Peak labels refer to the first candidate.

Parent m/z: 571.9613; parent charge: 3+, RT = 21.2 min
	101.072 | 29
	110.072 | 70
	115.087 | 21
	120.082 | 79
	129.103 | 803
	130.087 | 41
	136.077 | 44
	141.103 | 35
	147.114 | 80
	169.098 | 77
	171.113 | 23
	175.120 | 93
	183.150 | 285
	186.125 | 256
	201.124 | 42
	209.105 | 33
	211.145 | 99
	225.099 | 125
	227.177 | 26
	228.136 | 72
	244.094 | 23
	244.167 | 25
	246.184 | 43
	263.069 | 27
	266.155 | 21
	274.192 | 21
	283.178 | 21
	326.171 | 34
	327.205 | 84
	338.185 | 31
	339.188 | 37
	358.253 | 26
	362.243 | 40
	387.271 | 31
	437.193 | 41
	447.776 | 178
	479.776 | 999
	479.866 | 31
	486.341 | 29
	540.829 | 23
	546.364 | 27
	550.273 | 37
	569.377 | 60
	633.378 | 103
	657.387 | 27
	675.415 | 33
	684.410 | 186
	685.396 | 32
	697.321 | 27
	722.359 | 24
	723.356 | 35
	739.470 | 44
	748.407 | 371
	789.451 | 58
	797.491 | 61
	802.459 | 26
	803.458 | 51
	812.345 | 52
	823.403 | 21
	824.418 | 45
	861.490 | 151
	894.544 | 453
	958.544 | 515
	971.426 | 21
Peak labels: 147.114 is y1, 362.243 is y3, 546.364 is y5, 675.415 is y6, 789.451 is y7, 209.105 is b2, 437.193 is b4, 550.273 is b5, 697.321 is b6, 812.345 is b7, 129.103 is y1-H2O, 130.087 is y1-NH3, 110.072 is H immonium
Ranked matches: {"AHNNIM(ox)DINEAISKK": "90%"}
Chemical formula: C71H120N22O25S | Precursor error: +6.1 ppm | Bond coverage: 10 of 14 | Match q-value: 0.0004 | Taxon: Saccharomyces cerevisiae | Measured neutral mass: 1712.862 Da | Residues whose order the peaks leave open: A1-H2, A11-I12, S13-K14

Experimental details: The sample was taken from Saccharomyces cerevisiae. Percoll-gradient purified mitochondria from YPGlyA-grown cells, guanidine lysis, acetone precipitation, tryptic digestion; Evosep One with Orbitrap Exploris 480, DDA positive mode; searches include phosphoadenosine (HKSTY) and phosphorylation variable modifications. Sample details: material: mitochondria; genotype: wild type; method: Orbitrap Exploris 480, DDA positive mode. enzyme=trypsin. Acquired with HCD fragmentation.